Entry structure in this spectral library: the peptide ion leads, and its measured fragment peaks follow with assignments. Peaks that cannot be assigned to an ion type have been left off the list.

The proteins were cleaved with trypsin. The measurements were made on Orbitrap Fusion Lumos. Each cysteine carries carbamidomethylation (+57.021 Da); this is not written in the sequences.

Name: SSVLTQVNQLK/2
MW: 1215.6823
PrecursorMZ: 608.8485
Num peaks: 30
129.102 7 y1-H2O
130.086 4 y1-NH3
147.076 8 a2
147.113 12 y1
159.112 4 int. SV-CO
175.071 13 b2
185.165 8 int. VL-CO
187.108 6 int. SV
213.159 5 int. VL
215.139 7 int. LT
230.113 8 int. TQ
243.108 8 int. NQ
256.129 82 b3-H2O
260.195 7 y2
274.140 30 b3
342.174 7 int. QVN
356.195 5 int. NQL
387.222 6 b4
388.257 6 y3
485.274 5 y4-NH3
502.297 35 y4
601.365 33 y5
712.399 17 y6-NH3
729.425 30 y6
813.447 9 y7-NH3
830.471 100 y7
925.544 10 y8-H2O
926.533 8 y8-NH3
943.555 57 y8
1042.625 8 y9
Est. probability: 99%

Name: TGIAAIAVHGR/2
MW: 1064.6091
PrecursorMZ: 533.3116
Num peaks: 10
175.119 21 y1
232.140 57 y2
272.160 26 b3
369.196 12 y3
414.236 10 b5
468.267 17 y4
539.304 66 y5
652.387 54 y6
723.430 61 y7
794.461 100 y8
Est. probability: 99%

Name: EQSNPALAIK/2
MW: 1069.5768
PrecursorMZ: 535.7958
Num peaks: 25
102.055 8 a1
129.102 5 y1-H2O
130.086 6 y1-NH3
147.113 15 y1
202.082 6 int. SN
212.103 12 int. NP
240.098 42 b2-H2O
241.081 4 b2-NH3
258.108 8 b2
260.197 10 y2
282.181 8 int. PAL
327.130 9 b3-H2O
331.234 19 y3
353.218 23 int. PALA
370.172 5 int. SNPA
441.170 6 b4-H2O
444.318 13 y4
466.301 8 int. PALAI
515.354 8 y5
538.219 4 b5-H2O
609.260 5 b6-H2O
612.407 100 y6
726.450 13 y7
813.482 42 y8
923.529 4 y9-H2O
Est. probability: 99%

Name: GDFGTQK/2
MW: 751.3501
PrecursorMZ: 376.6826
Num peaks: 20
101.071 16 imm Q
120.081 100 imm F
129.102 19 y1-H2O
130.086 9 y1-NH3
145.061 14 a2
147.113 13 y1
173.056 12 b2
177.102 3 int. FG-CO
205.097 6 int. FG
212.103 5 int. TQ-H2O
230.113 8 int. TQ
257.161 11 y2-H2O
258.144 29 y2-NH3
275.171 9 y2
288.134 4 int. FGT-H2O
306.143 4 int. FGT
415.229 26 y4-H2O
433.241 45 y4
562.298 6 y5-H2O
580.308 23 y5
Est. probability: 95%